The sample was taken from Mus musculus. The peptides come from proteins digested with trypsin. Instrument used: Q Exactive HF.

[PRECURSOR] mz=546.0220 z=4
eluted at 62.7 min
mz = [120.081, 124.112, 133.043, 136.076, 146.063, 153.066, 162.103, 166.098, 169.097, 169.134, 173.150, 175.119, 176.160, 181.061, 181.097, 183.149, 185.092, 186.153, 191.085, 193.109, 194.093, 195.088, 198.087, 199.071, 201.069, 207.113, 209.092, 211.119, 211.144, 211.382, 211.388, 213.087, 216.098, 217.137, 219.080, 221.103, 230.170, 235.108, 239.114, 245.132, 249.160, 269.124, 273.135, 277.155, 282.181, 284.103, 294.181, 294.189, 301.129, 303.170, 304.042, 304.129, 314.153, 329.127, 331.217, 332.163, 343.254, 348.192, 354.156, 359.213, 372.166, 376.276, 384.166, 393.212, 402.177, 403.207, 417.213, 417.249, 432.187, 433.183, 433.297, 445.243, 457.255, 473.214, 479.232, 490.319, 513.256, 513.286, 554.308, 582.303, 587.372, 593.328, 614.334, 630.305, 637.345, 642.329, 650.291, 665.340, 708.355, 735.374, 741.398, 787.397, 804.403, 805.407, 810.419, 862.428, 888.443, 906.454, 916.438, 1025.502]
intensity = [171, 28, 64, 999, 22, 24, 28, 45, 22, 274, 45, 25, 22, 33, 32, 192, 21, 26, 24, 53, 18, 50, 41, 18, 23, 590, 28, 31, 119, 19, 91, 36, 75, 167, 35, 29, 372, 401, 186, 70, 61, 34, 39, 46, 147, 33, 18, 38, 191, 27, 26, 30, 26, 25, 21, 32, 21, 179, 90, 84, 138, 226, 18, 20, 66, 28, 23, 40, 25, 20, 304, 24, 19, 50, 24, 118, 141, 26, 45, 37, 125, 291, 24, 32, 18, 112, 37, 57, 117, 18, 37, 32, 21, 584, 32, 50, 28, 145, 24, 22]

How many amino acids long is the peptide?
17 residues long.

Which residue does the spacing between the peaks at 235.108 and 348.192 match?
The gap amounts to 113.084; the matching residue is leucine or isoleucine (L/I) at residue mass 113.084.

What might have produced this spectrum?
AYLMSQPLAYHTPDC[Carbamidomethyl]GK[TMT6plex]
How sure: 0.99

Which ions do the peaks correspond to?
immonium C(cam) (133.043); immonium Y (136.076); int. PL-CO (183.149); int. PD-CO (185.092); int. MS-CO (191.085); int. SQ-H2O (198.087); int. MS-H2O (201.069); a2 (207.113); int. HT-CO (211.119); int. PL (211.144); int. PD (213.087); int. SQ (216.098); int. LM-CO (217.137); int. MS (219.080); int. HT-H2O (221.103); whole tag (230.170); b2 (235.108); int. HT (239.114); int. LM (245.132); int. YL-CO (249.160); int. YH-CO (273.135); int. YL (277.155); int. PLA (282.181); int. YH (301.129); int. LMS-H2O (314.153); int. LMS (332.163); b3 (348.192); int. AYH (372.166); y1 (376.276); int. YHT-H2O (384.166); int. YHT (402.177); y5++ (403.207); y2 (433.297); int. PLAY (445.243); int. AYHT (473.214); b4 (479.232); y7-H2O++ (513.256); int. PLAYH (582.303); y3 (593.328); y9-H2O++ (630.305); y4 (708.355); y11-H2O++ (735.374); y5-H2O (787.397); y5 (805.407); y6-H2O (888.443); y6 (906.454); y7-H2O (1025.502)